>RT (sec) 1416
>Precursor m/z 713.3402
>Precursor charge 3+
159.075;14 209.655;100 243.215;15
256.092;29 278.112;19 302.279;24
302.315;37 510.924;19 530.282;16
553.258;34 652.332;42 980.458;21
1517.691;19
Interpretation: ASDYNVKPDPADNVVYNEK, 0.60
Fragment matches:
| m/z | ion |
|---|---|
| 652.332 | y5 |
| 553.258 | y4 |
| 256.092 | b3-H2O |
| 980.458 | y8 |
| 159.075 | b2 |

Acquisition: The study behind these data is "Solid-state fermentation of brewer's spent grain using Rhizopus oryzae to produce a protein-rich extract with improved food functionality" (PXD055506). The study's record names Hordeum vulgare and Rhizopus arrhizus. Recorded for this sample: treatment: solid-state fermentation with Rhizopus oryzae; material: brewer's spent grain. Digestion was done with trypsin. Instrument: Q Exactive HF, HCD.